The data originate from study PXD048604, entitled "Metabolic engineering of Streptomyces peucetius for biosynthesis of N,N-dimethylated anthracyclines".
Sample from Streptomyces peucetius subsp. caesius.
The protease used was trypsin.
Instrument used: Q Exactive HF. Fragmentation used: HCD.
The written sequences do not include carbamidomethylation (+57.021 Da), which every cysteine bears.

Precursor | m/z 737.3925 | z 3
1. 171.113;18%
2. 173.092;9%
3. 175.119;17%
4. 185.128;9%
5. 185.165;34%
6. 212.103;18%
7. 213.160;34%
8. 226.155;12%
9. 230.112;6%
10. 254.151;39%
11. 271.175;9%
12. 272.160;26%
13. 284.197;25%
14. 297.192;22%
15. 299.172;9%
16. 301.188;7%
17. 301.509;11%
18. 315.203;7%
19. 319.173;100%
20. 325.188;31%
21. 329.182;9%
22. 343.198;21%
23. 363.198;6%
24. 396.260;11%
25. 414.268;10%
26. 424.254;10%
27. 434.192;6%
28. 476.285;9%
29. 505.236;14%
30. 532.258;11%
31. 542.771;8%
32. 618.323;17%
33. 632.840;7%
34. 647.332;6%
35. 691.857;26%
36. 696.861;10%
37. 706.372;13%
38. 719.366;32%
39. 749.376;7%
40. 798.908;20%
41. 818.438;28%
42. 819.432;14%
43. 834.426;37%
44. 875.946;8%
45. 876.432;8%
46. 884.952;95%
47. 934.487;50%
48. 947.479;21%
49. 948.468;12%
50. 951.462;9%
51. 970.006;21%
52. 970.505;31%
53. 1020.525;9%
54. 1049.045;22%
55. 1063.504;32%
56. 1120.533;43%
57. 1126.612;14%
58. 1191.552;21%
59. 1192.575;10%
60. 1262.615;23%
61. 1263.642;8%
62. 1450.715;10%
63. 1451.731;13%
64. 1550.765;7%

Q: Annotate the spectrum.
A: 171.113 -> b2 | 173.092 -> int(TA) | 175.119 -> y1 | 185.128 -> int(LA) | 212.103 -> int(GTA-H2O) | 230.112 -> int(GTA) | 254.151 -> b3-H2O | 272.160 -> b3 | 315.203 -> a4 | 319.173 -> y3 | 325.188 -> b4-H2O | 329.182 -> int(GTAV) | 343.198 -> b4 | 424.254 -> b5-H2O | 434.192 -> y4 | 505.236 -> y5 | 542.771 -> y10²⁺ | 618.323 -> y6 | 691.857 -> y13²⁺ | 696.861 -> b14²⁺ | 719.366 -> y7 | 749.376 -> y14²⁺ | 798.908 -> y15²⁺ | 818.438 -> y8 | 834.426 -> y16²⁺ | 875.946 -> y17-H2O²⁺ | 876.432 -> y17-NH3²⁺ | 884.952 -> y17²⁺ | 934.487 -> y18²⁺ | 947.479 -> y9 | 970.006 -> y19²⁺ | 970.505 -> y19²⁺+i | 1020.525 -> y20²⁺ | 1049.045 -> y21²⁺ | 1126.612 -> b12

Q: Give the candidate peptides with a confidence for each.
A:
1. LGTAVTAVDRAAHEVTLADGSR - 99%
Likely also present: VLAAGPMETELTSR, charge 2, m/z 737.88; its peaks: 213.160 -> b2 | 284.197 -> b3 | 363.198 -> y3 | 476.285 -> y4 | 706.372 -> y6 | 1063.504 -> y9 | 1120.533 -> y10